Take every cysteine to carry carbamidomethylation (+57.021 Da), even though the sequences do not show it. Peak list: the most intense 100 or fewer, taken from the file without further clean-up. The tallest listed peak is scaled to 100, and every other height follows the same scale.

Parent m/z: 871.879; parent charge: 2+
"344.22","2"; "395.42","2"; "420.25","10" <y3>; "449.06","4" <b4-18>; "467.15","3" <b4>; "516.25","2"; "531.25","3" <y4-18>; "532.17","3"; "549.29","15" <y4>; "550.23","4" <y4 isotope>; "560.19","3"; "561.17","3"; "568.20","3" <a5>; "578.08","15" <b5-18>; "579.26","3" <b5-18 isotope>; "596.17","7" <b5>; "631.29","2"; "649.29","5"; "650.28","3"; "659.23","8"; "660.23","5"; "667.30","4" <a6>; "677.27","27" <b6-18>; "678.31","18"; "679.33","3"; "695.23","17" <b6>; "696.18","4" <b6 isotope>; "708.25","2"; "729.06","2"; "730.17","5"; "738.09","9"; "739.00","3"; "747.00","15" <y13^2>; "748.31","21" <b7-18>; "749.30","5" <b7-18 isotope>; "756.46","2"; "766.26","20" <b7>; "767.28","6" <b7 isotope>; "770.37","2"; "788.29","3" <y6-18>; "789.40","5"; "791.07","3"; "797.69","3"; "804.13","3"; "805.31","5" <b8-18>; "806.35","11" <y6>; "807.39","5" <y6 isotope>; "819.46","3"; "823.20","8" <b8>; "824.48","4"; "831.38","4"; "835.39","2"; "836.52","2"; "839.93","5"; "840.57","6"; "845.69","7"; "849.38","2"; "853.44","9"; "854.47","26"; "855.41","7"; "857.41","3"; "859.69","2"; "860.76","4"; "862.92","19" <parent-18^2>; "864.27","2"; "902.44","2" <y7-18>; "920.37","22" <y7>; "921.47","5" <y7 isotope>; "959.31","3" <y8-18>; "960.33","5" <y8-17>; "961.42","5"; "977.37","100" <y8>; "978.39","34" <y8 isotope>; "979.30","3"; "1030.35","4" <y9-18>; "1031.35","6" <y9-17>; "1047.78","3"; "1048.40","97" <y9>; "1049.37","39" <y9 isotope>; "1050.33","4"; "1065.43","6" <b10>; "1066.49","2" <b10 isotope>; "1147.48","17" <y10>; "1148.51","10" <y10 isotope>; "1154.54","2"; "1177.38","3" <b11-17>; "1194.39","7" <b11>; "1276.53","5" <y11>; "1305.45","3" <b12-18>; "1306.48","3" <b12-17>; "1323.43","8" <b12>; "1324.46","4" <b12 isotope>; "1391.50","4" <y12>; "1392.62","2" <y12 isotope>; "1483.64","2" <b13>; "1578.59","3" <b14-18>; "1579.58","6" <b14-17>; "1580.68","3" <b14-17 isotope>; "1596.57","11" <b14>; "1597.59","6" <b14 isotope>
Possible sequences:
* SYTDEVAGNQEECIK (99%)
Chemical formula: C71H111N19O30S; Calculated monoisotopic mass: 1741.7465 Da; Bond coverage: 13 of 14; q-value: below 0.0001; Protein match: Proteasome subunit alpha type (A0A8W8JYP9); Neutral mass: 1741.743 Da; Residues the ladder does not order: S1-Y2

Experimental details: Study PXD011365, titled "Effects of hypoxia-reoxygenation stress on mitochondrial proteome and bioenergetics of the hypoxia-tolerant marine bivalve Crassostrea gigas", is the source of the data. Source species: Magallana gigas. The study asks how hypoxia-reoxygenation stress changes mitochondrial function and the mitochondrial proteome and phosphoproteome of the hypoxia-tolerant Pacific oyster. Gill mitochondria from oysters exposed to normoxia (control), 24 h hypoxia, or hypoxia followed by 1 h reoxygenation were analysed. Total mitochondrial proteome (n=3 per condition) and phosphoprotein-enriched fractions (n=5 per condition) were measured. Recorded for this sample: material: gill mitochondria; extract: phosphoprotein-enriched mitochondrial proteins. Enzyme: trypsin. Low-resolution MS/MS; allow 0.5 m/z on fragment masses.